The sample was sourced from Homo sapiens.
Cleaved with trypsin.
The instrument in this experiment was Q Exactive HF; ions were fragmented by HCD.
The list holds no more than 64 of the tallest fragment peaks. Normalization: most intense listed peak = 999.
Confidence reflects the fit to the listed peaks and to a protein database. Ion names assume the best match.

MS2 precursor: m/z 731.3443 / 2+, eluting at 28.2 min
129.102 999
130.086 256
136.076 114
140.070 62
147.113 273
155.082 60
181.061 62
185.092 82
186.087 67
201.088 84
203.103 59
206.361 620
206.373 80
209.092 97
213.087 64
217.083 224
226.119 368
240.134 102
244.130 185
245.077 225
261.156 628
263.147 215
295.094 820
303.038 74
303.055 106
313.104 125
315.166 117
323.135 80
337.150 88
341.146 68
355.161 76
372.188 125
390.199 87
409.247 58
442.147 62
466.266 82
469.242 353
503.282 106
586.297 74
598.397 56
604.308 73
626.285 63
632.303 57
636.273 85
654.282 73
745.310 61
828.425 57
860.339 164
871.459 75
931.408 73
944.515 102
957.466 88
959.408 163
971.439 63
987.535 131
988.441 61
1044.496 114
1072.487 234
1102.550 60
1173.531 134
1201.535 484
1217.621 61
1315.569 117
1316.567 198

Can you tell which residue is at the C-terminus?
Lysine, written K.

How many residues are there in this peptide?
Peptide length = 13 residues.

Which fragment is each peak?
147.113 y(1)
261.156 y(2)
390.199 y(3)
503.282 y(4)
944.515 y(8)
1217.621 y(11)
245.077 b(2)
745.310 b(7)
860.339 b(8)
959.408 b(9)
1072.487 b(10)
1201.535 b(11)
1315.569 b(12)
129.102 y(1)-18
130.086 y(1)-17
244.130 y(2)-17
372.188 y(3)-18
217.083 a(2)
931.408 a(9)
1044.496 a(10)
1173.531 a(11)

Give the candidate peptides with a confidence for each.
{"DEGTDARDVLENK": 0.98}

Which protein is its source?
Dynamin-2 (DNM2, P50570), residues 211 to 223; the same sequence is also encoded elsewhere (other genes: 2).

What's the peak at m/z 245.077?
That's b(2) at m/z 245.077, in other words the first 2 residues (DE), charge 1+.

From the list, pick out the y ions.
y1, y2, y3, y4, y8 and y11.